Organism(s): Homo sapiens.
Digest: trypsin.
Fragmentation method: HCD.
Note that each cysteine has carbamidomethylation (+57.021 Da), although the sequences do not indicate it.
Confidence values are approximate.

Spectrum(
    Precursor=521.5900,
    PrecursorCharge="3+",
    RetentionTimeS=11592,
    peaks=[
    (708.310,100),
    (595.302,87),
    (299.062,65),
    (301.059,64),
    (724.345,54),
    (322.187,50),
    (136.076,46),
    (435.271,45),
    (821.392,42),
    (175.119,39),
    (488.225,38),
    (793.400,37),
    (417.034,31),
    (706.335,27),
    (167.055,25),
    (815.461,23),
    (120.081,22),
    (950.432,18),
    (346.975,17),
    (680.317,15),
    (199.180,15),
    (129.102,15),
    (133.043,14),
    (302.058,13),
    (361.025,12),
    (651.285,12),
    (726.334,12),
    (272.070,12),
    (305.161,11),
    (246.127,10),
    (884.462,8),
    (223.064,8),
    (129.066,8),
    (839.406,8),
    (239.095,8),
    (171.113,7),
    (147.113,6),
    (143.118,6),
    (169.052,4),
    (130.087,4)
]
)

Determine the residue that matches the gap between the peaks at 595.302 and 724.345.
The separation is 129.043, consistent with glutamate (E) at residue mass 129.043.

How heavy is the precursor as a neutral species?
Computed: 1561.748 Da. Method: (m/z − 1.00728) × 3.

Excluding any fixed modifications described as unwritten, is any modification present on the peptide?
Modifications to report: none.

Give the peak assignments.
- 175.119: y1+
- 322.187: y2+
- 435.271: y3+
- 595.302: y4+
- 724.345: y5+
- 839.406: b7+
- 305.161: y2-NH3+
- 706.335: y5-H2O+
- 488.225: b4-H2O+
- 651.285: b5-H2O+
- 708.310: b6-H2O+
- 821.392: b7-H2O+
- 950.432: b8-H2O+
- 143.118: int GL-CO
- 171.113: int GL
- 120.081: imm. F
- 133.043: imm. C(cam)
- 136.076: imm. Y

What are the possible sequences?
- EGYRYGLECLFR: 90%

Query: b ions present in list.
b7.